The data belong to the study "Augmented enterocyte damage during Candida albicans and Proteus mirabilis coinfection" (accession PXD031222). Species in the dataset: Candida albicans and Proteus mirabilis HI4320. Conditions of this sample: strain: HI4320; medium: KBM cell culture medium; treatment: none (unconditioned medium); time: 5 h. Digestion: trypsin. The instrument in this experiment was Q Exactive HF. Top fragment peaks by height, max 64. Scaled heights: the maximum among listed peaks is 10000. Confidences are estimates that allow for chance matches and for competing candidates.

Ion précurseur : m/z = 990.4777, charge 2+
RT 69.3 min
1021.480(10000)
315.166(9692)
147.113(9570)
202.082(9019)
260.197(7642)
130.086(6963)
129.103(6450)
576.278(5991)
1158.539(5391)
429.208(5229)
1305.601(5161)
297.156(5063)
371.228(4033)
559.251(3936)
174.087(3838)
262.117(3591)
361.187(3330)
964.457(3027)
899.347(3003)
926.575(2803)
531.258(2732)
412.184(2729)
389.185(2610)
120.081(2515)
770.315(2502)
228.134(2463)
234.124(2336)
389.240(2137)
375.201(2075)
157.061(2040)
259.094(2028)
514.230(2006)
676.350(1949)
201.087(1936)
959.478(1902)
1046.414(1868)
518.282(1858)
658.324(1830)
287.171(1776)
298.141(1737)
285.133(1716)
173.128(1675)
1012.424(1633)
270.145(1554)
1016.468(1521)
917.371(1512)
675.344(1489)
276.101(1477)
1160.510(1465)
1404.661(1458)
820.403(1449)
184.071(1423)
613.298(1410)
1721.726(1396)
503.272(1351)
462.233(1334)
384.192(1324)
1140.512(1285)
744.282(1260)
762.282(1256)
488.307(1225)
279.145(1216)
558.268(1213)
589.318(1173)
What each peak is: 147.11 = y1 +K | 260.20 = y2 +I | 389.24 = y3 +E | 518.28 = y4 +E | 589.32 = y5 +A | 676.35 = y6 +S | 820.40 = y8 +GS | 964.46 = y10 +GS | 1021.48 = y11 +G | 1158.54 = y12 +H | 1305.60 = y13 +F | 202.08 = b2 +NS | 315.17 = b3 +L | 429.21 = b4 +N | 576.28 = b5 +F | 675.34 = b6 +V | 959.48 = b8 +FH | 129.10 = y1-H2O | 130.09 = y1-NH3 | 371.23 = y3-H2O | 184.07 = b2-H2O | 297.16 = b3-H2O | 298.14 = b3-NH3 | 412.18 = b4-NH3 | 558.27 = b5-H2O | 559.25 = b5-NH3 | 658.32 = b6-NH3 | 174.09 = a2 | 287.17 = a3 | 201.09 = AE internal | 228.13 = LN internal | 234.12 = NF-CO internal | 259.09 = EE internal | 262.12 = NF internal | 285.13 = FH internal | 361.19 = NFV internal | 375.20 = LNF internal | 462.23 = SLNF internal | 120.08 = imm F
Best candidate: NSLNFVFHGGSGSSAEEIK
How sure: high
Mods: none | Calculated mass: 1978.9385 Da | Cleavages seen: 15 of 18 | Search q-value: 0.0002 | Source protein: Fructose-bisphosphate aldolase (fbaA, B4EUH9) | Protein positions: 258-276 | Organism: Proteus mirabilis | Neutral mass: 1978.941 Da